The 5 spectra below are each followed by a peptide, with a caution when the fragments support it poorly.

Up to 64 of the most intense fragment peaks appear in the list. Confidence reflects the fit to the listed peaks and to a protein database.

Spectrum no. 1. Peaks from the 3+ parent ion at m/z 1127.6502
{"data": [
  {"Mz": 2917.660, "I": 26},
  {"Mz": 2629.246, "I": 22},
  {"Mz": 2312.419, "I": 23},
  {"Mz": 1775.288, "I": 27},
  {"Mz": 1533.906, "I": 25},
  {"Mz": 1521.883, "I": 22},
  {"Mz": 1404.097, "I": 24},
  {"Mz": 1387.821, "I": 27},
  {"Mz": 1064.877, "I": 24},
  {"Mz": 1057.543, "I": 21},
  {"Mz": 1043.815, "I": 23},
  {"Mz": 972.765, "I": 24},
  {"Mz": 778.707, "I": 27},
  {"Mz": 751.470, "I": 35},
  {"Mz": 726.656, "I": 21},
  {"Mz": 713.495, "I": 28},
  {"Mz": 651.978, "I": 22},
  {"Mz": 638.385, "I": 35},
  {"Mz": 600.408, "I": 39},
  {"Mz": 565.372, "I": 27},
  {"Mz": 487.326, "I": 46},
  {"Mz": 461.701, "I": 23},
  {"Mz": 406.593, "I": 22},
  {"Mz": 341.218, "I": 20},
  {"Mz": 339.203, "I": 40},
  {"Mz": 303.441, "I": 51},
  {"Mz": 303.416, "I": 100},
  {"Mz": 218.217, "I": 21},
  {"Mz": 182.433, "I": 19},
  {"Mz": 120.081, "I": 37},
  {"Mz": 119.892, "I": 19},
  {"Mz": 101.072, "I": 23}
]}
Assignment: VSPIQLLIM(ox)TFFQVTLFAVNEFILLNLLK
Assignment confidence: weak
Precursor neutral mass: 3379.929 Da
Peak identities:
y4: 487.326
y5: 600.408
y6: 713.495
y13: 1533.906
b6: 638.385
b7: 751.470
int. PIQ: 339.203
int. LLN: 341.218
int. PIQLL: 565.372
Q immonium: 101.072
F immonium: 120.081

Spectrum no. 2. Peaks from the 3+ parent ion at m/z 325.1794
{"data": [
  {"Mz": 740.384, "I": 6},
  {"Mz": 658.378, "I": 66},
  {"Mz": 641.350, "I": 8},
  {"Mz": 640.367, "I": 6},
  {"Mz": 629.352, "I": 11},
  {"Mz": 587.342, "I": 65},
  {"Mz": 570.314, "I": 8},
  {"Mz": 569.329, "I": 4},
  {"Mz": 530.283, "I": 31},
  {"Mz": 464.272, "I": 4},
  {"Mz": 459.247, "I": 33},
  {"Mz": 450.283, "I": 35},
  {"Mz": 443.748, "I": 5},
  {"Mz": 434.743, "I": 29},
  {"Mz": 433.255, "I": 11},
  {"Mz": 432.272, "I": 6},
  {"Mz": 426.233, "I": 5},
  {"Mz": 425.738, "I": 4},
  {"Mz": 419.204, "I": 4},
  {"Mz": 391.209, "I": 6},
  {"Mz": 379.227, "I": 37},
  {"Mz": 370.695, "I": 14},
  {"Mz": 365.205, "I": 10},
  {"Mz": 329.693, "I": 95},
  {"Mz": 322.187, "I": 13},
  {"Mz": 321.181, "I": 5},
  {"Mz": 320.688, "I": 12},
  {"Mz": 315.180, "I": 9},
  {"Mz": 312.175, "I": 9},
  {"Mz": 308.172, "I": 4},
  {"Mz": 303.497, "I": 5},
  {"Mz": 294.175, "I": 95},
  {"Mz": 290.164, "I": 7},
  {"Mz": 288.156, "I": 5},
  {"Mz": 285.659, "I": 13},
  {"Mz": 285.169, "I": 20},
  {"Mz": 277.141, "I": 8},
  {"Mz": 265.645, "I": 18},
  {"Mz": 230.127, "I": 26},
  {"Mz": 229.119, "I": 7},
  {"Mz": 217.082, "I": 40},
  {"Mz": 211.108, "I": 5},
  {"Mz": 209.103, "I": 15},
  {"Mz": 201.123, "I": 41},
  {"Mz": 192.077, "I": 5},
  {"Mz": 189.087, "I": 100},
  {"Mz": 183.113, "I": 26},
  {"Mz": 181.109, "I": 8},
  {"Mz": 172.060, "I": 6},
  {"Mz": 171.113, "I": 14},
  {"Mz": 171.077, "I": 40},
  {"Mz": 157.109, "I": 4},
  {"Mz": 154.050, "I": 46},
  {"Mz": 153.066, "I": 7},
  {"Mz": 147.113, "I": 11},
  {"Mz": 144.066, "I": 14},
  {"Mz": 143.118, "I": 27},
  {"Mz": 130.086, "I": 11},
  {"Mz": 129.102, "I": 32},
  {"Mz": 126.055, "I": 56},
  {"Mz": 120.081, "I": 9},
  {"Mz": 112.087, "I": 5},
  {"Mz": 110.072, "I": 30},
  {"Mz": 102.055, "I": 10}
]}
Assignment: SEVAHRFK
Assignment confidence: very strong
PTMs: none
Mass error: +2.3 ppm
Protein's organism: Homo sapiens
Precursor neutral mass: 972.516 Da
Peak identities:
y1: 147.113
y3: 450.283
y4: 587.342
y4^2: 294.175
y5: 658.378
y5^2: 329.693
y6^2: 379.227
y7^2: 443.748
b2: 217.082
y1-H2O: 129.102
y1-NH3: 130.086
y3-H2O: 432.272
y3-NH3: 433.255
y4-H2O: 569.329
y4-NH3: 570.314
y4-NH3^2: 285.659
y5-NH3: 641.350
y5-NH3^2: 321.181
y7-H2O^2: 434.743
a2: 189.087
a3: 288.156
int. VA-CO: 143.118
int. VA: 171.113
int. AH-CO: 181.109
int. EV-CO: 201.123
int. AH: 209.103
int. EV-H2O: 211.108
int. EV: 229.119
int. VAH: 308.172
int. AHR: 365.205
int. VAHR: 464.272
E immonium: 102.055
H immonium: 110.072
R-NH3 immonium: 112.087
F immonium: 120.081

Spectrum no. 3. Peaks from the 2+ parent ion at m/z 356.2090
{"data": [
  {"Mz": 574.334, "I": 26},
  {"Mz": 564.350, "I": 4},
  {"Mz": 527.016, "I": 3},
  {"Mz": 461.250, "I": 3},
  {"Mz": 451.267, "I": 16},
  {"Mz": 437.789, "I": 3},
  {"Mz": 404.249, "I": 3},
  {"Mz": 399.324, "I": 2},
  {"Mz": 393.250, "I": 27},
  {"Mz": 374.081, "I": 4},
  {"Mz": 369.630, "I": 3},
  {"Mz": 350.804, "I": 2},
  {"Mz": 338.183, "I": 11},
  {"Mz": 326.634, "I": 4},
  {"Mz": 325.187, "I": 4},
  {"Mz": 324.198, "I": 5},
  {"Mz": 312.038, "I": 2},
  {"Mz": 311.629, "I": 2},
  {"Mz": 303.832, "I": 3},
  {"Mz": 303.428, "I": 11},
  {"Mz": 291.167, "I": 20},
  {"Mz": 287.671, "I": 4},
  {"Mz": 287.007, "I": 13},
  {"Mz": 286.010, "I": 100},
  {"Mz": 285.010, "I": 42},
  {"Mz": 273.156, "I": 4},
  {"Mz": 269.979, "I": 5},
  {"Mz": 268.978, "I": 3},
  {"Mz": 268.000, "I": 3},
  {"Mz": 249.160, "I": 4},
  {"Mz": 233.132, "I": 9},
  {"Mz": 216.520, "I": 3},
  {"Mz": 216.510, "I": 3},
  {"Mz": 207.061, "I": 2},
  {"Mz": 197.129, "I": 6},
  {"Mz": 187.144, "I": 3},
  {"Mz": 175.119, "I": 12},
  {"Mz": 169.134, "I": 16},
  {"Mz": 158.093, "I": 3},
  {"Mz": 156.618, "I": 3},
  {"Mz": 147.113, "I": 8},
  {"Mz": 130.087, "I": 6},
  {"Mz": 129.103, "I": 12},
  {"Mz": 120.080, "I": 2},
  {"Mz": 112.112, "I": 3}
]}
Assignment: no confident match
Precursor neutral mass: 710.403 Da

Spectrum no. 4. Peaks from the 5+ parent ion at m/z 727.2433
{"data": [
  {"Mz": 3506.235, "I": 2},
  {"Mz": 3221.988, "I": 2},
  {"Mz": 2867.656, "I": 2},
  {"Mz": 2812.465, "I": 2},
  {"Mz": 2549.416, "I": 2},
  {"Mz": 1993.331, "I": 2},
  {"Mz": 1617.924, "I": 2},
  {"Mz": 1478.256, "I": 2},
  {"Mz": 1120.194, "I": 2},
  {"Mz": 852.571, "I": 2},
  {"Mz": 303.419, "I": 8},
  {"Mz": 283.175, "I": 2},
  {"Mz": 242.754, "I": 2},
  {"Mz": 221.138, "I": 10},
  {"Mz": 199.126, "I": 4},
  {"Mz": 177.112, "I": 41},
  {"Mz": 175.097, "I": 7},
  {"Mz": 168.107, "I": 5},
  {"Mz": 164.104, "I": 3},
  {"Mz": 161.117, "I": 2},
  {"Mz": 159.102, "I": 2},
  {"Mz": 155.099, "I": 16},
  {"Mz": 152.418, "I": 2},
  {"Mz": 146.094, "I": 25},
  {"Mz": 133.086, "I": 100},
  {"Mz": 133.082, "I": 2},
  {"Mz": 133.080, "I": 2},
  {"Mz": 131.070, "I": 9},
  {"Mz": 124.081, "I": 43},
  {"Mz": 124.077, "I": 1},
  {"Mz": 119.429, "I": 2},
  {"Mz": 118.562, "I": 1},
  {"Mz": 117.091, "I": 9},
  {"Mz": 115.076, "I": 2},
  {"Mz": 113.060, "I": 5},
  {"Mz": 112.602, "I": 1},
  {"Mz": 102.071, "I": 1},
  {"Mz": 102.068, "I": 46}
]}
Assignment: no confident match
Precursor neutral mass: 3631.180 Da

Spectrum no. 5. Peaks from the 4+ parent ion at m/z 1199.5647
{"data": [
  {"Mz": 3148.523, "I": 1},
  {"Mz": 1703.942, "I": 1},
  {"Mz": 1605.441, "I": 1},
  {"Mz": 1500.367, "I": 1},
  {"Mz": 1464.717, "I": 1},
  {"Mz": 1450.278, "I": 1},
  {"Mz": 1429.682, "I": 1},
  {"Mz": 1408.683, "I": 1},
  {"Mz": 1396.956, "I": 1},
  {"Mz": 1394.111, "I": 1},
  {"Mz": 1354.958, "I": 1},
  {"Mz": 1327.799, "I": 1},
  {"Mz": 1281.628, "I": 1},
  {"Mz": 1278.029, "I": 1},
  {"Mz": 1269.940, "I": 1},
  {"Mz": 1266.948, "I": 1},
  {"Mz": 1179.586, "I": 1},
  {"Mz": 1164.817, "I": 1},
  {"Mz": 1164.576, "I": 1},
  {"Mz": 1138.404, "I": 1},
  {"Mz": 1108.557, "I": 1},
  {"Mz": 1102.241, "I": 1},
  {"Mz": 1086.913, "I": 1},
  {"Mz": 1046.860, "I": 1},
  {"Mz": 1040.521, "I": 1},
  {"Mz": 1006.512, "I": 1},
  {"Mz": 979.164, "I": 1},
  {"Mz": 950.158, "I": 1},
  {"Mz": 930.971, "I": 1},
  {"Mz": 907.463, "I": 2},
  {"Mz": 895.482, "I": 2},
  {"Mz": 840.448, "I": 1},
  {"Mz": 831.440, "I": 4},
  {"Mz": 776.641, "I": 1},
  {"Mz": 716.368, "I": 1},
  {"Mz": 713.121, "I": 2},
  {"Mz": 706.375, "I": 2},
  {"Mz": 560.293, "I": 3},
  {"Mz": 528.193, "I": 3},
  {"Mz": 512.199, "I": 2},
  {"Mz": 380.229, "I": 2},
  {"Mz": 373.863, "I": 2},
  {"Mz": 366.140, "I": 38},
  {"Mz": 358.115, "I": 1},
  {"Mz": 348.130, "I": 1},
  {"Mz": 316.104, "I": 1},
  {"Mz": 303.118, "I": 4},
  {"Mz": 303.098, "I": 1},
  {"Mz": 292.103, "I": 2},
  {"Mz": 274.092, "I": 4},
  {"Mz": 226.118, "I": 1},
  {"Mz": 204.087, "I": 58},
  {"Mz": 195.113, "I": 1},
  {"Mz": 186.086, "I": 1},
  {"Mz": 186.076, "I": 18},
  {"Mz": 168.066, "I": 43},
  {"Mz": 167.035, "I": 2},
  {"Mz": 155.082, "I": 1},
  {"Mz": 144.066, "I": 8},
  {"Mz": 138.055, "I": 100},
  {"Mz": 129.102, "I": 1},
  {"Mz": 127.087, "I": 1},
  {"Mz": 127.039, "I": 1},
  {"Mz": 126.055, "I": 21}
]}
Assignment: none found
Precursor neutral mass: 4794.230 Da

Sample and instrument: The sample derives from Homo sapiens. Digestion was done with trypsin. Note that the data were acquired on Q Exactive HF-X with HCD fragmentation.